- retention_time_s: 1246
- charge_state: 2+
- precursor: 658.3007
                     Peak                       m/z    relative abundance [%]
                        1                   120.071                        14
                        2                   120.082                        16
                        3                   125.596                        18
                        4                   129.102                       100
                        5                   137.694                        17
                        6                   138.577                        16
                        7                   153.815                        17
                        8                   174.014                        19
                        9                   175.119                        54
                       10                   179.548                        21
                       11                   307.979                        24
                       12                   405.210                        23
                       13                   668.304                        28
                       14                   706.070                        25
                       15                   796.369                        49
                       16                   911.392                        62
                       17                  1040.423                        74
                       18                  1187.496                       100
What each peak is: 175.119 = y1 +R; 668.304 = y5; 796.369 = y6 +Q; 911.392 = y7 +D; 1040.423 = y8 +E; 1187.496 = y9 +F; 405.210 = b3 +KFE; 120.082 = F immonium
Potential peptides:
1. KFEDQSYQDR - 0.99
PTMs: none
Neutral mass: 1314.587 Da
Residues whose order the peaks leave open: S6-D9

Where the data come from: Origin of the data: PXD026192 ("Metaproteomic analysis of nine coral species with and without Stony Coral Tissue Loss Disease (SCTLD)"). Sample details: organism: Pseudodiploria clivosa; material: coral nubbin (tissue with skeleton). The proteins had been digested by trypsin. The peptides were measured on Orbitrap Fusion Lumos.